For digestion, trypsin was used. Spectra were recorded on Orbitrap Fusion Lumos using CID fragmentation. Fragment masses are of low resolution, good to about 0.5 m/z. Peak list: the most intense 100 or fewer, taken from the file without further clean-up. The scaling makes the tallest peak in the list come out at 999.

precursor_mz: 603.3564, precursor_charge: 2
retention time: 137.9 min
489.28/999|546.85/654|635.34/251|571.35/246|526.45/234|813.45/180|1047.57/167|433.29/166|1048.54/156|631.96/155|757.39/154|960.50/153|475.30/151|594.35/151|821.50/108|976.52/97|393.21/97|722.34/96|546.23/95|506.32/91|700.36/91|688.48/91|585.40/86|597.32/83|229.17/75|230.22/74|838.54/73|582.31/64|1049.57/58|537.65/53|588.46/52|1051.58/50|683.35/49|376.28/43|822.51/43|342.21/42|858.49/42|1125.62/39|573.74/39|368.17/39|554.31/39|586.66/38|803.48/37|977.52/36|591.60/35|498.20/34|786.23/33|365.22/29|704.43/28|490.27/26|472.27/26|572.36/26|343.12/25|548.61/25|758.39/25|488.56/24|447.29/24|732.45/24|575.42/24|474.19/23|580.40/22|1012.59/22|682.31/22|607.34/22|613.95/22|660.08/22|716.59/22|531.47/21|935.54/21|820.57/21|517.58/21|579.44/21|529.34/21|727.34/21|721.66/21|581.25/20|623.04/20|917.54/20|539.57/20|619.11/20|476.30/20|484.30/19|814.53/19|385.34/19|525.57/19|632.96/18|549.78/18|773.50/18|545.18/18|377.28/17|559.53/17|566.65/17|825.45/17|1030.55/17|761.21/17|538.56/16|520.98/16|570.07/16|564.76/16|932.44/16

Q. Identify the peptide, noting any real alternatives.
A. (+229.16)-YLESVRPL
Certainty: confident
Other contenders: none close

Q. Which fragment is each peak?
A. 229.17 y2, 365.22 a1, 368.17 y3-NH3, 393.21 b1, 489.28 b6 2+, 506.32 b2, 554.31 y5-NH3, 571.35 y5, 572.36 y5 isotope, 594.35 precursor-H2O 2+, 607.34 a3, 635.34 b3, 682.31 y6-H2O, 683.35 y6-NH3, 700.36 y6, 704.43 b4-H2O, 722.34 b4, 803.48 b5-H2O, 813.45 y7, 814.53 y7 isotope, 821.50 b5, 822.51 b5 isotope, 960.50 b6-NH3

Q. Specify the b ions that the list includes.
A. b1, b2, b3, b4, b5 and b6.